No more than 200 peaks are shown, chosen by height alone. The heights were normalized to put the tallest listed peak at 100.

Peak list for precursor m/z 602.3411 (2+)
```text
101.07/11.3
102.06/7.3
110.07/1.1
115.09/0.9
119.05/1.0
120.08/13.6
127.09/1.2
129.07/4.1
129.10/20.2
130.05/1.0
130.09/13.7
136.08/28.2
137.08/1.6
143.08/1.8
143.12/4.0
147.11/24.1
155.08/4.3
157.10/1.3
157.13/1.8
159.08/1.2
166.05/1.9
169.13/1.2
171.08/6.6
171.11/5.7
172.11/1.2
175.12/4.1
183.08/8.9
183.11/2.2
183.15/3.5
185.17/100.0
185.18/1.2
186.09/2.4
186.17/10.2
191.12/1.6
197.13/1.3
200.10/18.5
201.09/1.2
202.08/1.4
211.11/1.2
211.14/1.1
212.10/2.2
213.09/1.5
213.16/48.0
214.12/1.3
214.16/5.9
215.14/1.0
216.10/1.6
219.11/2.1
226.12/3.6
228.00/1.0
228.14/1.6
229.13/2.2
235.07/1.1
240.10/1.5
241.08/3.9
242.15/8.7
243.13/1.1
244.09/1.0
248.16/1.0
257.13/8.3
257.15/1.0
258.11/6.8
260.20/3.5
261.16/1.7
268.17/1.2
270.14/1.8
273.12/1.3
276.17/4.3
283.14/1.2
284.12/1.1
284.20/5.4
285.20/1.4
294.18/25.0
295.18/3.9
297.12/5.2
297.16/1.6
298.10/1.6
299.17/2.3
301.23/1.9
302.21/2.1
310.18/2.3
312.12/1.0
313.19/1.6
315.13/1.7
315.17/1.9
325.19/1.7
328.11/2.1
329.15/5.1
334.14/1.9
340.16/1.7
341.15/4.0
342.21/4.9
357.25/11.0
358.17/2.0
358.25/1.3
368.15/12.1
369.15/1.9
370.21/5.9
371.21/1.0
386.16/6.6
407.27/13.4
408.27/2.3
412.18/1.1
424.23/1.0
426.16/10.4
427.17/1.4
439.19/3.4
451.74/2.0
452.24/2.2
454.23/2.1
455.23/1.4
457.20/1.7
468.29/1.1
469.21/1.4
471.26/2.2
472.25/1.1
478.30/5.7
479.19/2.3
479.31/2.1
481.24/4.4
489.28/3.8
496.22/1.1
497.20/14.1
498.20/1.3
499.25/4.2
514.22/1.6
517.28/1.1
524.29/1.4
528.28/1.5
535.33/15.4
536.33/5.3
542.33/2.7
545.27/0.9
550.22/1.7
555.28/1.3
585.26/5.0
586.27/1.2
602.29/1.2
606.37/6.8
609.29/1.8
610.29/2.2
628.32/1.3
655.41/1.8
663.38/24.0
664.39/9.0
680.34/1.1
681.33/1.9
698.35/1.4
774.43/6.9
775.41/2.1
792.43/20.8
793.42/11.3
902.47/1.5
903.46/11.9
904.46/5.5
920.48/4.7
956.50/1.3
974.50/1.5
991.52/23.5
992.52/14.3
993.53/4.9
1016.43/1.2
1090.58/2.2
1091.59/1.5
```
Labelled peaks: y1 = 147.11 | y2 = 294.18 | y3 = 407.27 | y4 = 478.30 | y5 = 535.33 | y6 = 606.37 | y7 = 663.38 | y8 = 792.43 | y9 = 920.48 | y10 = 991.52 | y11 = 1090.58 | b2 = 213.16 | b3 = 284.20 | y1-H2O = 129.10 | y1-NH3 = 130.09 | y2-H2O = 276.17 | y9-H2O = 902.47 | y9-NH3 = 903.46 | y9-H2O^2 = 451.74 | y10-NH3 = 974.50 | a2 = 185.17 | int. GA = 129.07 | int. VA-CO = 143.12 | int. VA = 171.11 | int. AQ-CO = 172.11 | int. GAG = 186.09 | int. AQ = 200.10 | int. QE-H2O = 240.10 | int. GAL = 242.15 | int. GAGA = 257.13 | int. QE = 258.11 | int. LF = 261.16 | int. QEG-H2O = 297.12 | int. VAQ = 299.17 | int. AGAL = 313.19 | int. QEG = 315.13 | int. AQE = 329.15 | immonium Q = 101.07 | immonium E = 102.06 | immonium F = 120.08 | a2+i = 186.17 | b2+i = 214.16 | y2+i = 295.18 | y3+i = 408.27 | y9-H2O^2+i = 452.24 | y4+i = 479.31 | y5+i = 536.33 | y7+i = 664.39 | y8+i = 793.42 | y10+i = 992.52 | y10+2i = 993.53 | y11+i = 1091.59
Peptide candidates:
1. IVAQEGAGALFK (firm, 99%)
Formula: C55H90N14O16
Calculated mass: 1202.6659 Da
Error: +1.4 ppm
Matched intensity: 65%
Cleavages seen: 11 of 11
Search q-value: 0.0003
Source protein: ADP/ATP translocase (PTTT1_LOCUS19544, A0A8J9X2W8)
Residues: 263-274
Protein's organism: Phaeodactylum tricornutum
Order not shown by the fragments: none

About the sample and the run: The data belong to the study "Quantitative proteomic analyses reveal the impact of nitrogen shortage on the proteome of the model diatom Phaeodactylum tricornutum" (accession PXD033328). The sample material stems from Phaeodactylum tricornutum. The protease here was trypsin. Fragmentation was carried out by HCD, with Q Exactive HF as the instrument.